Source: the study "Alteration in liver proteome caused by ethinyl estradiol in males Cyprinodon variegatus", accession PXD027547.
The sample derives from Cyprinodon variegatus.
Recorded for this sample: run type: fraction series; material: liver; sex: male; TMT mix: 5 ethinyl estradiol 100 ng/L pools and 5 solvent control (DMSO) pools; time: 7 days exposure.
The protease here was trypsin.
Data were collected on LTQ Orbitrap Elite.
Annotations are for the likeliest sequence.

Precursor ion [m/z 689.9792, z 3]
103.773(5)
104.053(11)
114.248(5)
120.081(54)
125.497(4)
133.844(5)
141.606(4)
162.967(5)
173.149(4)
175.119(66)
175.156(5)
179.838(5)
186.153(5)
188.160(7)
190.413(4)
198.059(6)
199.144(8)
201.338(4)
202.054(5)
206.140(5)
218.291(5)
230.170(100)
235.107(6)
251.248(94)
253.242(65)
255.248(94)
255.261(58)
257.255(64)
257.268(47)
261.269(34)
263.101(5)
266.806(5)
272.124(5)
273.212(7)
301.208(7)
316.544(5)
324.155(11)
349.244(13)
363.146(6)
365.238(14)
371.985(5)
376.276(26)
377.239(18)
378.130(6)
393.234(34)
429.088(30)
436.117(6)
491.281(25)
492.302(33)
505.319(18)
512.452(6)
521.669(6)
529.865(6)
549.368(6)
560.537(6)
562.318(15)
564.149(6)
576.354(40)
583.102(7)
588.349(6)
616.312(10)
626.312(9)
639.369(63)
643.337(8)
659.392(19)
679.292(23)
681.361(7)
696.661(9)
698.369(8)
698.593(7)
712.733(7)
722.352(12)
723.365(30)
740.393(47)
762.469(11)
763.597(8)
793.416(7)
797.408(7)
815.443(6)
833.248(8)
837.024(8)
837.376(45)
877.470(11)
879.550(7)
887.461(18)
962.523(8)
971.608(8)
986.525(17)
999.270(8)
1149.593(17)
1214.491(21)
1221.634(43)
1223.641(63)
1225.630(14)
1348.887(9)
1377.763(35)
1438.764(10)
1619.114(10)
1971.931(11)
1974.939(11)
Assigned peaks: 104.053 (immonium M), 120.081 (immonium F), 230.170 (cleaved tag), 349.244 (a1), 376.276 (y1), 377.239 (b1), 491.281 (b2), 505.319 (y2), 562.318 (b3), 576.354 (y3), 659.392 (y4-64), 722.352 (b4), 837.376 (b5), 1214.491 (b8)
Ranking: {"[TMT6plex]-FNAC[Carbamidomethyl]DFDDMM[Oxidation]AEK[TMT6plex]": "60%", "[TMT6plex]-FNAC[Carbamidomethyl]DFDDM[Oxidation]MAEK[TMT6plex]": "40%"}
The peaks do not settle the modification site.